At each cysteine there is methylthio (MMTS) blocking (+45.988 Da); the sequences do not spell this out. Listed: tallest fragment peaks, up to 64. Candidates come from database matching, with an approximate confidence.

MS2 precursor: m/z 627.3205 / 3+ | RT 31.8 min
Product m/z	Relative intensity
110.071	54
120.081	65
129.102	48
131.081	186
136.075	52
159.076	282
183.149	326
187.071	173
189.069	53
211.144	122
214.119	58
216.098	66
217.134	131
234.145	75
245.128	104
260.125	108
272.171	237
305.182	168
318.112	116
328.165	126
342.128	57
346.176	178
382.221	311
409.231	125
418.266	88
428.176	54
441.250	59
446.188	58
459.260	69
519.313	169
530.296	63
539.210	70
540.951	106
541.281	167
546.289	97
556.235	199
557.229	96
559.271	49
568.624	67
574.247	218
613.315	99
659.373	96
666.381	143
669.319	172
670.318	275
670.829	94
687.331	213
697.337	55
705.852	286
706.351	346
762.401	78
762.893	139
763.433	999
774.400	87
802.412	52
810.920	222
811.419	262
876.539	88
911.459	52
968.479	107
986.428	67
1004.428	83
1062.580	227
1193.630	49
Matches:
1) QTESQIMGELPFTIASK | 99%
Modified residues: none
Source protein: LINE-1 retrotransposable element ORF2 protein (O00370)
Residues: 748-764
Taxon: Homo sapiens
Observed mass: 1878.940 Da
Residues the ladder does not order: Q1-S4, G8-E9, S16-K17
Assignments: imm F at 120.081; y1-H2O at 129.102; internal AS-CO at 131.081; internal AS at 159.076; internal LP-CO at 183.149; internal GE at 187.071; internal MG at 189.069; internal LP at 211.144; internal SQ at 216.098; internal PF-CO at 217.134; y2 at 234.145; internal PF at 245.128; y3 at 305.182; internal MGE at 318.112; internal PFT-H2O at 328.165; b3-NH3 at 342.128; internal PFT at 346.176; y7^2 at 382.221; y4 at 418.266; b4-H2O at 428.176; b4 at 446.188; internal LPFT at 459.260; y5 at 519.313; internal PFTIA at 530.296; b5-H2O at 556.235; b5 at 574.247; y6 at 666.381; b6-H2O at 669.319; b6 at 687.331; y7 at 763.433; b9-H2O at 986.428; b9 at 1004.428; y10 at 1062.580; y11 at 1193.630

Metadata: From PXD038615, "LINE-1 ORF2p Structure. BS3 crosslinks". Source species: Homo sapiens. Sample conditions: material: purified full-length ORF2p protein; treatment: BS3 cross-linker. The sample was digested using trypsin. Instrument = Orbitrap Exploris 480; fragmentation = HCD.